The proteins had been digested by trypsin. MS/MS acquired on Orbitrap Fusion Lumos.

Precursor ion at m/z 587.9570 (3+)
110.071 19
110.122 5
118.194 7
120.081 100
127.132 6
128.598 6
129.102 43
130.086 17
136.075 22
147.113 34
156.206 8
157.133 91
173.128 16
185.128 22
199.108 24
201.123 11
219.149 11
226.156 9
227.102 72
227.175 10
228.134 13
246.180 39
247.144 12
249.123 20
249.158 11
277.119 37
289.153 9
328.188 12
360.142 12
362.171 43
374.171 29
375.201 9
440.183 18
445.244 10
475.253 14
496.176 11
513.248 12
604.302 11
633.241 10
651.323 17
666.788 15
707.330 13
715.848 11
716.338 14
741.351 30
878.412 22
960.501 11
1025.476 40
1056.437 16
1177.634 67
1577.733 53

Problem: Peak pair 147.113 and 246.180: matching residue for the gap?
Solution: Delta = 99.067; match: valine (V) (residue mass 99.068).

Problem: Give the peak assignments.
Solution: 147.113 -> y1; 246.180 -> y2; 475.253 -> y4; 604.302 -> y5; 741.351 -> y6; 878.412 -> y7; 1025.476 -> y8; 513.248 -> y8++; 651.323 -> y10++; 715.848 -> y11++; 1577.733 -> y12; 185.128 -> b2; 129.102 -> y1-H2O; 130.086 -> y1-NH3; 362.171 -> y6-H2O++; 707.330 -> y11-NH3++; 157.133 -> a2; 249.123 -> int FE-CO; 277.119 -> int FE; 440.183 -> int FEY; 496.176 -> int HEND; 110.071 -> immonium H; 120.081 -> immonium F; 136.075 -> immonium Y

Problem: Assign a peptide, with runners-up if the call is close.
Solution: ALFEYIFHHENDVK
ID confidence: 99%